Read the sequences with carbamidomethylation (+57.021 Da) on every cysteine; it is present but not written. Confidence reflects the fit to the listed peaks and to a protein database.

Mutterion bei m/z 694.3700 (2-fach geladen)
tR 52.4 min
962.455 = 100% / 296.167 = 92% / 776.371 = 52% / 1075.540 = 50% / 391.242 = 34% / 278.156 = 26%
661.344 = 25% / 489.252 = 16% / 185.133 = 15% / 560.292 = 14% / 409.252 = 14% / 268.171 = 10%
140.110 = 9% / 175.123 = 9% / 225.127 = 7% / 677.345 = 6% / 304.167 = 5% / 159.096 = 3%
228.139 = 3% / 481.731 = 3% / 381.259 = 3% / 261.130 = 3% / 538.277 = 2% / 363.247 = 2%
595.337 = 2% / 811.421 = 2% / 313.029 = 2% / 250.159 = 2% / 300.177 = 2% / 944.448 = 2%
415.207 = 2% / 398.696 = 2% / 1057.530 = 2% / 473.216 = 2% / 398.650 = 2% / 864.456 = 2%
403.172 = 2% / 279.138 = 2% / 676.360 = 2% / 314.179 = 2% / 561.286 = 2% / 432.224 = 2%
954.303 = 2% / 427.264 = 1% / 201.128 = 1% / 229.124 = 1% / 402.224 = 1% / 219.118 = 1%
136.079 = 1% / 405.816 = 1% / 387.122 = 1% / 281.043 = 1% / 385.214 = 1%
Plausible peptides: {"KLAIWDTAGQER": 0.60, "something unlisted": 0.40}
What each peak is:
ion	m/z
y2+	304.167
y3+	432.224
y8-NH3++	473.216
b7-NH3+	811.421

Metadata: Source species: Homo sapiens. Peptides were fragmented with HCD.